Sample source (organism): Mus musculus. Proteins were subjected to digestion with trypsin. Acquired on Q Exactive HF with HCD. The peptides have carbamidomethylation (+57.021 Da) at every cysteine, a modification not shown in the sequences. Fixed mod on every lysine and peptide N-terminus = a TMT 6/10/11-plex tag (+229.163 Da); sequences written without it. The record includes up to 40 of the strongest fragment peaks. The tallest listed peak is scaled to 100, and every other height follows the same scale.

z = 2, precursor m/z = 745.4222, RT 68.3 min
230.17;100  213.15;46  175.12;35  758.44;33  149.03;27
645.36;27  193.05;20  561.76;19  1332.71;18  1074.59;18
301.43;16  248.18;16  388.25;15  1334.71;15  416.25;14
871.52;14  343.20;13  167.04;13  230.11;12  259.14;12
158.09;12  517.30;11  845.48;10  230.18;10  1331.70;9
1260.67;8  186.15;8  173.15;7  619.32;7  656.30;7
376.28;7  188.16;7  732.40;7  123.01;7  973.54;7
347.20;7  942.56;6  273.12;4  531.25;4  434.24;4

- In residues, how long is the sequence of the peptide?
  11 residues.

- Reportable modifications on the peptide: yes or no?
  No.

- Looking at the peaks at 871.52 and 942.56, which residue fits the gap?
  The peaks are 71.04 apart, matching alanine (A) with residue mass 71.04.

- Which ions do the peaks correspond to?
  158.09: y1-NH3+, 175.12: y1+, 230.17: intact tag, 259.14: y2-NH3+, 273.12: int. ANS, 343.20: int. TQL, 347.20: y3+, 388.25: a1+, 416.25: b1+, 434.24: y4+, 517.30: b2+, 531.25: y5-NH3+, 619.32: y6+, 645.36: b3+, 732.40: y7+, 758.44: b4+, 845.48: y8+, 871.52: b5+, 942.56: b6+, 973.54: y9+, 1074.59: y10+

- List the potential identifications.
  WTQLLANSATR (near certain, 99%)

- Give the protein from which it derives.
  Spectrin alpha chain, non-erythrocytic 1 (Sptan1, P16546), residues 2065 to 2075.

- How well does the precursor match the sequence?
  Taking 745.4199 as the calculated m/z, the error equals +3.1 ppm.

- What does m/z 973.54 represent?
  m/z 973.54 is y9+: the last 9 residues (QLLANSATR), charge 1+.